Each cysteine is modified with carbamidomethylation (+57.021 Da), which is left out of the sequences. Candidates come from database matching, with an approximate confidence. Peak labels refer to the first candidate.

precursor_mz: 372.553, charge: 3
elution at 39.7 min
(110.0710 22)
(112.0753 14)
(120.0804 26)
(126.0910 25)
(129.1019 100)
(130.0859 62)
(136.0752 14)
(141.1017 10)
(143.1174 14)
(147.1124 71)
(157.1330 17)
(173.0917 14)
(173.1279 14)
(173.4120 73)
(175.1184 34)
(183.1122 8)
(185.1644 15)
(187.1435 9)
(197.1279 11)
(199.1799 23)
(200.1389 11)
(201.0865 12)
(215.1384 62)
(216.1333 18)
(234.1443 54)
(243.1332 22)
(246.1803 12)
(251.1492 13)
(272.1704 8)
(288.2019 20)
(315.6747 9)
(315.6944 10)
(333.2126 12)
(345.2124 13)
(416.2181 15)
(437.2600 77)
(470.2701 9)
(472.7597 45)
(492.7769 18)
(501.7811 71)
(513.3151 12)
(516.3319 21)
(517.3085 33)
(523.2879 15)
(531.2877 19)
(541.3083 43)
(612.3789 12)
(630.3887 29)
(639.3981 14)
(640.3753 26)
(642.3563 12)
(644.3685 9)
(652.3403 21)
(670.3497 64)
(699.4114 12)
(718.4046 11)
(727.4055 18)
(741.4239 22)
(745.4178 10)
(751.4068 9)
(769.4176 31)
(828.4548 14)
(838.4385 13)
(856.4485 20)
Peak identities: 129.1019 = y1-18, 130.0859 = y1-17, 147.1124 = y1, 215.1384 = a2, 216.1333 = y2-18, 234.1443 = y2, 243.1332 = b2, 333.2126 = y3, 437.2600 = y8^2+, 470.2701 = int EALR, 492.7769 = y9-18^2+, 501.7811 = y9^2+
Ranked matches: {"LEALRAEVSK": 0.98}
Modified residues: none; Chemical formula: C48H86N14O16; Calculated monoisotopic mass: 1114.6346 Da; Matched intensity: 36%; Cleavages seen: 5 of 9; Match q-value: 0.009; Source protein: Nuclear mitotic apparatus protein 1 (NUMA1, Q14980); Protein positions: 1122-1131; Organism: Homo sapiens; Neutral mass: 1114.637 Da; Residues the ladder does not order: A3-E7

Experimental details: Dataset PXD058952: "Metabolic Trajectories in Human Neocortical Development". Sample source (organism): Homo sapiens. The protein sample was treated with trypsin for digestion. Data were collected with HCD fragmentation on Orbitrap Fusion.